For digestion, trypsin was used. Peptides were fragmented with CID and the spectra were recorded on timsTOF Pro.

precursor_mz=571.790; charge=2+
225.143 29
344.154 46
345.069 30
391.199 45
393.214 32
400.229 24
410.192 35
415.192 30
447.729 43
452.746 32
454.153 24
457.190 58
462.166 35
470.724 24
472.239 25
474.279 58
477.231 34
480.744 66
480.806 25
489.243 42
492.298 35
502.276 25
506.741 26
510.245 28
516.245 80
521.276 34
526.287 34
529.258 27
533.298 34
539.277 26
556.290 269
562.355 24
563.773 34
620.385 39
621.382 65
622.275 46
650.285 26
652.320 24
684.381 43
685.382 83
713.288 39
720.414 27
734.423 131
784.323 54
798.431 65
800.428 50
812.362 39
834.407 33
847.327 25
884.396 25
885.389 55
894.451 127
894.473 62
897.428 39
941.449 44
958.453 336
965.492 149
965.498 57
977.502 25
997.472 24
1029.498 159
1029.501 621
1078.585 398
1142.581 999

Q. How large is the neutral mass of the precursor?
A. 1141.565 Da; that is (m/z − 1.00728) times 2.

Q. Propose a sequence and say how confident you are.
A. {"IAC[Carbamidomethyl]NKYM[Oxidation]VK": "99%"}

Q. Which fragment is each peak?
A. 391.199 y6-NH3++; 393.214 y3; 506.741 y8-NH3++; 556.290 y4; 620.385 y5-CH4SO; 684.381 y5; 734.423 y6-CH4SO; 798.431 y6; 941.449 y7-NH3; 958.453 y7; 965.498 y8-CH4SO; 1029.498 y8; 1142.581 parent